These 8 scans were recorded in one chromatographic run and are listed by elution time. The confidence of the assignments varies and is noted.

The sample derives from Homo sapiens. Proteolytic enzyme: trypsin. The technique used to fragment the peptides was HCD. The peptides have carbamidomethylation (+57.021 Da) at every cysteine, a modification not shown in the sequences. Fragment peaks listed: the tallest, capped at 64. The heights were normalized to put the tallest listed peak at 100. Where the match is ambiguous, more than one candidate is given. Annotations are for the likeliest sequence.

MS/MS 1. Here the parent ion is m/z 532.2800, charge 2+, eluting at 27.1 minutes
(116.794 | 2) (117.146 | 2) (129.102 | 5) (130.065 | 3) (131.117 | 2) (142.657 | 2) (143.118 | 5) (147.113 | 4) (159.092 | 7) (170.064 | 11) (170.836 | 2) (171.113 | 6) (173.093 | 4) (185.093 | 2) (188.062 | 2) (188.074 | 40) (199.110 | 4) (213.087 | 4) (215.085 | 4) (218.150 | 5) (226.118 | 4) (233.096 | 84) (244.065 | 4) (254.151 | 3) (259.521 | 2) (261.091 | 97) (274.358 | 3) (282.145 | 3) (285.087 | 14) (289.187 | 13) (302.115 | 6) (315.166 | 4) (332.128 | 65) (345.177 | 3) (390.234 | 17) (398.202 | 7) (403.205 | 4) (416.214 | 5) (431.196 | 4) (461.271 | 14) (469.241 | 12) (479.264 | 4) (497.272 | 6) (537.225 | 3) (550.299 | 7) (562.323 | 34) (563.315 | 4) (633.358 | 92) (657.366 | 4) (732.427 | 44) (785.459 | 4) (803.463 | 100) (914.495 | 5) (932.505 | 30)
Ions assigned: 129.102 y1-H2O | 143.118 int AV-CO | 147.113 y1 | 171.113 int AV | 173.093 int AT | 218.150 y2 | 233.096 a2 | 261.091 b2 | 289.187 y3 | 315.166 int ATAA | 332.128 b3 | 345.177 int ATAT | 390.234 y4 | 431.196 b4 | 461.271 y5 | 562.323 y6 | 633.358 y7 | 732.427 y8 | 785.459 y9-H2O | 803.463 y9 | 914.495 y10-H2O | 932.505 y10
Rank 1: MEAVATATAAK, probability 90%
Mods: none; Calculated mass: 1062.5379 Da; Precursor neutral mass: 1062.545 Da

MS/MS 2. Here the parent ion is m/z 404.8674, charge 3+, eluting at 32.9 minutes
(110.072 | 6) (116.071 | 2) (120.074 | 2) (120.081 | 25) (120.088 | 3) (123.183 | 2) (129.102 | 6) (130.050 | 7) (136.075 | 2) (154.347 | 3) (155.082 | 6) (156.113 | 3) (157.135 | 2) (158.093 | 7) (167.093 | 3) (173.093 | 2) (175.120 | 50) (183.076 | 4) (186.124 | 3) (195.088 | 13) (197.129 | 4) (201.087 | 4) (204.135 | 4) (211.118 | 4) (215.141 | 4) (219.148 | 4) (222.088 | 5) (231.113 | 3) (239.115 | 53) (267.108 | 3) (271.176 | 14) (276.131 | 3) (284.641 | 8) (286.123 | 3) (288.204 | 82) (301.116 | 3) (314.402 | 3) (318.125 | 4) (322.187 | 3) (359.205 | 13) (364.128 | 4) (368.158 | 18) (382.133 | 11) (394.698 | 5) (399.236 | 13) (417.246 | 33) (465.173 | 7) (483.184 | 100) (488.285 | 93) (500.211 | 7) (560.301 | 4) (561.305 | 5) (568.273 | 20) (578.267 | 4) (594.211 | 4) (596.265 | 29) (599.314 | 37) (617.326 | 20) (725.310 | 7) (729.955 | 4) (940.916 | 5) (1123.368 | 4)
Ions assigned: 110.072 immonium H | 158.093 y1-NH3 | 173.093 int EA-CO | 175.120 y1 | 183.076 int EA-H2O | 201.087 int EA | 211.118 a2 | 239.115 b2 | 267.108 int HE | 271.176 y2-NH3 | 288.204 y2 | 364.128 int HED-H2O | 368.158 b3 | 382.133 int HED | 399.236 y3-H2O | 417.246 y3 | 465.173 b4-H2O | 483.184 b4 | 488.285 y4 | 568.273 a5 | 596.265 b5 | 599.314 y5-H2O | 617.326 y5 | 725.310 b6
Rank 1: THEDIEAQ[+0.9840]IR, probability 99%
Mods: deamidation on Q8; Calculated mass: 1211.5782 Da; Precursor neutral mass: 1211.580 Da

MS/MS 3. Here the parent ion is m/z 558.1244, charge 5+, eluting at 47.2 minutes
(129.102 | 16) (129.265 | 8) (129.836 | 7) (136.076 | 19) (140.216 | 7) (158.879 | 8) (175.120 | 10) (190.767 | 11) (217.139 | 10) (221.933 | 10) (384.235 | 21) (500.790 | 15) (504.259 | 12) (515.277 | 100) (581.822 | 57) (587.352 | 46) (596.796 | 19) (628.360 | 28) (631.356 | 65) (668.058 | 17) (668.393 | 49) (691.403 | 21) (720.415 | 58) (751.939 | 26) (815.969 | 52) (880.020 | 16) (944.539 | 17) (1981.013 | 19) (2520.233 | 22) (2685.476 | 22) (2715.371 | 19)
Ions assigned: 136.076 immonium Y | 175.120 y1 | 384.235 b4 | 515.277 b5 | 581.822 y10^2 | 628.360 b6 | 631.356 y11^2 | 691.403 y18^3 | 720.415 y19^3 | 751.939 y13^2 | 815.969 y14^2 | 880.020 y15^2 | 944.539 y16^2
Rank 1: GRAVMISAIEKQKLVYILNRDAAAR, probability 90%
Mods: none; Calculated mass: 2785.5749 Da; Precursor neutral mass: 2785.586 Da

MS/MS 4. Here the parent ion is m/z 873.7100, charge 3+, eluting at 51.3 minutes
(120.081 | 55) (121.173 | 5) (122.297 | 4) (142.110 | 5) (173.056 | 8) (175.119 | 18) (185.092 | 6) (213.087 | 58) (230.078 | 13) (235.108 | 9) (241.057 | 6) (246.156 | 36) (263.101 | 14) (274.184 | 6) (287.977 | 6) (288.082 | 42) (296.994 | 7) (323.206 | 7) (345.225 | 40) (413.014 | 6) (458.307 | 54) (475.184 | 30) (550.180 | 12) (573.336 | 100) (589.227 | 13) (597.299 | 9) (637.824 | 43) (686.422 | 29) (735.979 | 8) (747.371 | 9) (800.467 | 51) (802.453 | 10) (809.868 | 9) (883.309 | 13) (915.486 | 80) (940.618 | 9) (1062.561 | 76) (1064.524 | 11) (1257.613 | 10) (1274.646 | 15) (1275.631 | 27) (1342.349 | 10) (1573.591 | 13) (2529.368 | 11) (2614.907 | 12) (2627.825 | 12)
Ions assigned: 120.081 immonium F | 173.056 b2 | 175.119 y1 | 185.092 int PD-CO | 213.087 int PD | 230.078 int DN | 235.108 int DF-CO | 246.156 y2 | 263.101 int DF | 288.082 b3 | 345.225 y3 | 458.307 y4 | 475.184 int PDFD | 550.180 b5 | 573.336 y5 | 589.227 int PDFDN | 637.824 y11^2 | 686.422 y6 | 800.467 y7 | 809.868 y14^2 | 883.309 b8-H2O | 915.486 y8 | 1062.561 y9 | 1257.613 y11-NH3 | 1274.646 y11
Rank 1: DGDFDYSTVDDNPDFDNLDIVAR with an M+1 precursor, probability 80%; or DGDFDYSTVDDN[+0.9840]PDFDNLDIVAR, probability 10%
Either deamidation, or the instrument picked a heavier isotope.
Precursor neutral mass: 2618.108 Da (M+1 peak)

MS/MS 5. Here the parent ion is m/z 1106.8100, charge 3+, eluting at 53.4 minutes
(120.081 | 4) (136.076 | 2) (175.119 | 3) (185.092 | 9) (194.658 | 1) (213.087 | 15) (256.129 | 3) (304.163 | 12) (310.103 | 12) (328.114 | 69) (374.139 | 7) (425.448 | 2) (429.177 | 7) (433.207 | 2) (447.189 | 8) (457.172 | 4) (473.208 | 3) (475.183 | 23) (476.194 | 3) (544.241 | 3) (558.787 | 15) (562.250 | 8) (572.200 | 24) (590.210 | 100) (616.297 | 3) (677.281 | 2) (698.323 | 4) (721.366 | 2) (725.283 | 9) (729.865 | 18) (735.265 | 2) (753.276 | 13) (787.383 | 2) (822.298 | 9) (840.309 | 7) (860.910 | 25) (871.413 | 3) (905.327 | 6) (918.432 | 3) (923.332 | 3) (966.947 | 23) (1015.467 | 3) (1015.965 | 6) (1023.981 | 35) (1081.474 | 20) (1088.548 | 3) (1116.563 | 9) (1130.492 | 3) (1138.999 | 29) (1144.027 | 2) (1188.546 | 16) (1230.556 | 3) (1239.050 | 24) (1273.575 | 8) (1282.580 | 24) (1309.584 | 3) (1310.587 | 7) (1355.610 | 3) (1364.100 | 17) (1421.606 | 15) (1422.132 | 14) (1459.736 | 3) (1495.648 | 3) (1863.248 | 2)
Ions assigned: 120.081 immonium F | 136.076 immonium Y | 175.119 y1 | 185.092 int PD-CO | 213.087 int PD | 304.163 y2 | 433.207 y3 | 475.183 int PDFD | 544.241 y4-H2O | 558.787 y9^2 | 562.250 y4 | 616.297 y10^2 | 677.281 y5 | 729.865 y12^2 | 787.383 y13^2 | 860.910 y14^2 | 918.432 y15^2 | 966.947 y16^2 | 1015.467 y17-NH3^2 | 1015.965 y17-NH3^2 isotope | 1023.981 y17^2 | 1081.474 y18^2 | 1116.563 y9 | 1130.492 y19-NH3^2 | 1138.999 y19^2 | 1188.546 y20^2 | 1230.556 y21-NH3^2 | 1239.050 y21^2 | 1273.575 y22-H2O^2 | 1282.580 y22^2 | 1355.610 y23-NH3^2 | 1364.100 y23^2 | 1421.606 y24^2
Rank 1: [+42.0106]-DGDFDYSTVDDNPDFDNLDIVARDEEER, probability 90%
Mods: acetylation on the N-terminus; Calculated mass: 3317.3756 Da; Precursor neutral mass: 3317.408 Da

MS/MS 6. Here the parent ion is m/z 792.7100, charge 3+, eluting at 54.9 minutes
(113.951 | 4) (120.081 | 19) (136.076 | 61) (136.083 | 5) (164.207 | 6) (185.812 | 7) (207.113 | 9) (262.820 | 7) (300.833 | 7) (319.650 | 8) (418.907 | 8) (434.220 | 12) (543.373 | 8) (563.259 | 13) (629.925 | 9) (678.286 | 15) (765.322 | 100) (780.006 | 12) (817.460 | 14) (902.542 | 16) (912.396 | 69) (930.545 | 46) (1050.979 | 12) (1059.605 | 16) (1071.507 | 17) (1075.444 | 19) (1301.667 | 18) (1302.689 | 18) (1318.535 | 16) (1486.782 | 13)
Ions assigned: 120.081 immonium F | 136.076 immonium Y | 207.113 a2 | 434.220 y3 | 563.259 y4 | 678.286 y5 | 765.322 y6 | 817.460 b7 | 902.542 a8 | 912.396 y7 | 930.545 b8 | 1071.507 y18^2 | 1075.444 y8 | 1301.667 b12 | 1318.535 y11
Rank 1: YAALRELIQGGEYFSDEQMR, probability 90%
Mods: none; Calculated mass: 2375.1216 Da; Precursor neutral mass: 2375.108 Da

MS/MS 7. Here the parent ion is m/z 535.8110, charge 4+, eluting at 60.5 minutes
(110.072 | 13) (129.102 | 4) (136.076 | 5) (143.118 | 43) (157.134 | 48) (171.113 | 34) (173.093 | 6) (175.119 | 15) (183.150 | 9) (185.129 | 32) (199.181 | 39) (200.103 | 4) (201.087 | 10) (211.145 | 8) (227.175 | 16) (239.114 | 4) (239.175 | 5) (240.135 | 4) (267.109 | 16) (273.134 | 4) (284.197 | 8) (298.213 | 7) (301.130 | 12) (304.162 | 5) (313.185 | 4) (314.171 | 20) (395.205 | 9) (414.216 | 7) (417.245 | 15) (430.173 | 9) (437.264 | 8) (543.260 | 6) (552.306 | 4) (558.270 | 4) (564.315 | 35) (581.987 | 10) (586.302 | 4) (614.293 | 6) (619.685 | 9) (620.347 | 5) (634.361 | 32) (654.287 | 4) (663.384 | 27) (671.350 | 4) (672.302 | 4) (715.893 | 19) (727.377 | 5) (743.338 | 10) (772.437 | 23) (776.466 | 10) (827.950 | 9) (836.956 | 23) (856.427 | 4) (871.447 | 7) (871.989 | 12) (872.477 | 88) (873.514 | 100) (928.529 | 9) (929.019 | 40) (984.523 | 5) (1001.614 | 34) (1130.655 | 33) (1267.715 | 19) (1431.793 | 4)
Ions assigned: 110.072 immonium H | 136.076 immonium Y | 143.118 a2 | 157.134 int AI-CO | 171.113 b2 | 173.093 int AQ[+0.9840]-CO | 175.119 y1 | 183.150 int PL-CO | 185.129 int AI | 199.181 int IL-CO | 201.087 int AQ[+0.9840] | 211.145 int PL | 227.175 int IL | 239.114 int HE-CO | 267.109 int HE | 273.134 int YH-CO | 284.197 b3 | 298.213 int AIL | 301.130 int YH | 304.162 y2 | 314.171 int LAQ[+0.9840] | 395.205 int HEK | 414.216 int LYH | 417.245 y3 | 430.173 int YHE | 437.264 y7^2 | 543.260 int Q[+0.9840]LYH | 558.270 int YHEK | 564.315 y4 | 581.987 y14^3 | 619.685 y15^3 | 634.361 b11^2 | 663.384 y5 | 715.893 y11^2 | 772.437 y12^2 | 776.466 y6 | 827.950 y13-H2O^2 | 836.956 y13^2 | 872.477 y14^2 | 873.514 b8 | 929.019 y15^2 | 1001.614 y8 | 1130.655 y9 | 1267.715 b11
Rank 1: VAILAQ[+0.9840]LYHEKPLVFLER, probability 99%
Mods: deamidation on Q6; Calculated mass: 2139.2092 Da; Precursor neutral mass: 2139.215 Da

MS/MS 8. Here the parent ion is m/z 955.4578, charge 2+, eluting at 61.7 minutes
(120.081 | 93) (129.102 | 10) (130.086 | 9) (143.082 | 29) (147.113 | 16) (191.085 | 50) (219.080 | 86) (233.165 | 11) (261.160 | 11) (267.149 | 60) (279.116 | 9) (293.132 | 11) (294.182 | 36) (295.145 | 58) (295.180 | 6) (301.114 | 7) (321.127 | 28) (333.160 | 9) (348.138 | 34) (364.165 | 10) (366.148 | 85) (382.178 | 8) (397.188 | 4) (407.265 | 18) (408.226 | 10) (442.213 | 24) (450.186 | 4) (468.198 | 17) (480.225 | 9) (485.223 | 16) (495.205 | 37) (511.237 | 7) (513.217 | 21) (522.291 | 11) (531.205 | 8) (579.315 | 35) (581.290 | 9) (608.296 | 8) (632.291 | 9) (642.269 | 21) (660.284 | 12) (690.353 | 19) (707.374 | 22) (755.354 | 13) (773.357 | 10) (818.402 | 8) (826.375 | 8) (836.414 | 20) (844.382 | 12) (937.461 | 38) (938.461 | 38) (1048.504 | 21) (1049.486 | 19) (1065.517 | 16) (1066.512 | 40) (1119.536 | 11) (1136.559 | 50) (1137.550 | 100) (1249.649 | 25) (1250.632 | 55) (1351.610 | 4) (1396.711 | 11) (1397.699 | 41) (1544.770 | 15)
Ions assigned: 120.081 immonium F | 129.102 y1-H2O | 130.086 y1-NH3 | 147.113 y1 | 191.085 a2 | 219.080 b2 | 233.165 int FL-CO | 261.160 int FL | 267.149 int FF-CO | 279.116 int MF | 294.182 y2 | 295.145 int FF | 301.114 int QGD | 348.138 b3-H2O | 366.148 b3 | 407.265 y3 | 408.226 int FFL | 442.213 int FFF | 485.223 a4 | 495.205 b4-H2O | 513.217 b4 | 522.291 y4 | 579.315 y5 | 632.291 a5 | 642.269 b5-H2O | 660.284 b5 | 690.353 y6-NH3 | 707.374 y6 | 755.354 b6-H2O | 818.402 y7-H2O | 836.414 y7 | 937.461 y8 | 938.461 y8 isotope | 1048.504 y9-H2O | 1049.486 y9-NH3 | 1066.512 y9 | 1119.536 y10-H2O | 1137.550 y10 | 1250.632 y11 | 1397.699 y12 | 1544.770 y13
Rank 1: SMFFFLAQ[+0.9840]TEQGDIFK, probability 99%
Mods: deamidation on Q8; Calculated mass: 1908.8968 Da; Precursor neutral mass: 1908.901 Da